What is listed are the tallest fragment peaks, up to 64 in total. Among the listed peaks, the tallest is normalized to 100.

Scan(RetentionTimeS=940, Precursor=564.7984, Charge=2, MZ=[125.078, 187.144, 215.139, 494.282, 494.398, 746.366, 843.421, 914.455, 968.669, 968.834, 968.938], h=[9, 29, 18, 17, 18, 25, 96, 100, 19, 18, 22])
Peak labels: y9 914.455; y8 843.421; a2 187.144; y7 746.366; b2 215.139
Match: TIAPAENSTPK
P(correct): 0.90
Chemical formula: C48H81N13O18
Theoretical neutral mass: 1127.5823 Da
Precursor error: -0.0 ppm
Matched intensity: 72%
Backbone bonds with an ion: 3 of 10
Source protein: protein disulfide-isomerase (SS50377_17852, V6LE32)
Taxon: Spironucleus salmonicida
Measured neutral mass: 1127.582 Da
Order not fixed by the main ion series: T1-I2, A5-K11

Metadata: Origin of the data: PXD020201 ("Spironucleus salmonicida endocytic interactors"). The sample under study is from Spironucleus salmonicida. Recorded for this sample: extract: native anti-HA co-immunoprecipitation eluate. The digesting enzyme was trypsin. The instrument in this experiment was Orbitrap Fusion Lumos.